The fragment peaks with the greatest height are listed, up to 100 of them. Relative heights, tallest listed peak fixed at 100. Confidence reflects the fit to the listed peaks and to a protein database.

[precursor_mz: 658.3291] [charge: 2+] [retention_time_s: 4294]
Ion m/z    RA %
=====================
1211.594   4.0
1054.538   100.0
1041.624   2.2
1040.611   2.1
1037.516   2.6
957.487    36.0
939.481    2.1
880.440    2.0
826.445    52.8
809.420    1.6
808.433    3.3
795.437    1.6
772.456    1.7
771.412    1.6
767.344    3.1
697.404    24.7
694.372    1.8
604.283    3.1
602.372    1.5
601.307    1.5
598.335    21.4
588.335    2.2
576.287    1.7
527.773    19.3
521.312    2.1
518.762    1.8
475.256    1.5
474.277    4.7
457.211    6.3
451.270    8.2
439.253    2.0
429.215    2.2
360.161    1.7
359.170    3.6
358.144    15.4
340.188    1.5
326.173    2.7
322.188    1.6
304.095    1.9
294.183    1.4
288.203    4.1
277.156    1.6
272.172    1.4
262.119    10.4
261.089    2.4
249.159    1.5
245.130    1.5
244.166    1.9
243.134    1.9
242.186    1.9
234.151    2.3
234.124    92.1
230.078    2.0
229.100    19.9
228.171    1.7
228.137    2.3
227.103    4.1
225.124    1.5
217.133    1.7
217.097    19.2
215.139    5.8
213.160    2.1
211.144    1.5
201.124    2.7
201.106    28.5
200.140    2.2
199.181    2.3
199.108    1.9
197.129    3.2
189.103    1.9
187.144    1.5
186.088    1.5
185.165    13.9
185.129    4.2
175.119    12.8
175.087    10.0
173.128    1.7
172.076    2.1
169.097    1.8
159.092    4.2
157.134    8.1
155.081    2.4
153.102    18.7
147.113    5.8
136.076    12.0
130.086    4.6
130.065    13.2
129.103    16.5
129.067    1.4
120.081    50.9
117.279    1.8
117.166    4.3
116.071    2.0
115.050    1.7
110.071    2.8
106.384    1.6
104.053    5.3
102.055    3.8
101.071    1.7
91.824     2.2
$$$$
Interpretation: NFPMEVFYLR (very strong)
Chemical formula: C63H90N14O15S | Theoretical neutral mass: 1314.6431 Da | Observed mass: 1314.644 Da | Residues whose order the peaks leave open: none
Annotated peaks: 175.119: y1 | 288.203: y2 | 451.270: y3 | 598.335: y4 | 697.404: y5 | 826.445: y6 | 957.487: y7 | 1054.538: y8 | 527.773: y8²⁺ | 601.307: y9²⁺ | 262.119: b2 | 359.170: b3 | 808.433: y6-H2O | 809.420: y6-NH3 | 939.481: y7-H2O | 1037.516: y8-NH3 | 518.762: y8-H2O²⁺ | 234.124: a2 | 201.106: int(PM-CO) | 217.133: int(FP-CO) | 229.100: int(PM) | 245.130: int(FP) | 249.159: int(YL-CO) | 261.089: int(ME) | 277.156: int(YL) | 358.144: int(PME) | 360.161: int(MEV) | 457.211: int(PMEV) | 604.283: int(PMEVF) | 767.344: int(PMEVFY) | 102.055: immonium E | 104.053: immonium M | 120.081: immonium F | 136.076: immonium Y

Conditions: The sample is from Maribacter sp. MAR_2009_72. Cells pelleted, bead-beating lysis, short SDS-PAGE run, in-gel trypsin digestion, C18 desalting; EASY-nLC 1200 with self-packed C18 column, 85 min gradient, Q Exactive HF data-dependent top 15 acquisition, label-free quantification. The proteins underwent trypsin digestion. The mass spectrometer used was Q Exactive HF, with HCD as the fragmentation method.